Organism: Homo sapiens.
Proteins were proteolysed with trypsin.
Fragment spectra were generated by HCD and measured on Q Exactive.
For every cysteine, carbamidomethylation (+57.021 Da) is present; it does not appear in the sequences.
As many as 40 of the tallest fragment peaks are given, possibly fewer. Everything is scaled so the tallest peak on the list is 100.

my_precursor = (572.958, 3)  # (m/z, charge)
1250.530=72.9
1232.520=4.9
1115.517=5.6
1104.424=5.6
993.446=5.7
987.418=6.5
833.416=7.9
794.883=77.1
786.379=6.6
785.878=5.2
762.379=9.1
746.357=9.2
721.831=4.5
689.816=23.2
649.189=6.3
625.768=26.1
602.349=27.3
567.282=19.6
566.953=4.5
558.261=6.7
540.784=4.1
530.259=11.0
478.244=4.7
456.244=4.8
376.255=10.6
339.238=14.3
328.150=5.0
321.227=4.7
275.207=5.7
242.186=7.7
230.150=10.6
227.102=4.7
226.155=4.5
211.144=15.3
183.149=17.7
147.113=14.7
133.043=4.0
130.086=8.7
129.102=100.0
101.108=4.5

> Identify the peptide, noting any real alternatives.
KPLKPCCACPETKK
Certainty: very strong, 99%

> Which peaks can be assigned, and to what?
147.113 [y1], 275.207 [y2], 376.255 [y3], 602.349 [y5], 762.379 [y6], 833.416 [y7], 993.446 [y8], 1250.530 [y10], 625.768 [y10^2], 689.816 [y11^2], 746.357 [y12^2], 794.883 [y13^2], 530.259 [y13^3], 226.155 [b2], 339.238 [b3], 478.244 [b8^2], 1115.517 [b9], 558.261 [b9^2], 721.831 [b12^2], 785.878 [b13^2], 129.102 [y1-H2O], 130.086 [y1-NH3], 1232.520 [y10-H2O], 321.227 [b3-H2O], 101.108 [a1], 566.953 [precursor-H2O^3], 567.282 [precursor-NH3^3], 183.149 [internal-PL-CO], 211.144 [internal-PL], 227.102 [internal-PE], 230.150 [internal-TK], 242.186 [internal-LK], 328.150 [internal-PET], 456.244 [internal-PETK], 649.189 [internal-PCCAC], 133.043 [imm. C(cam)], 786.379 [b13^2 isotope]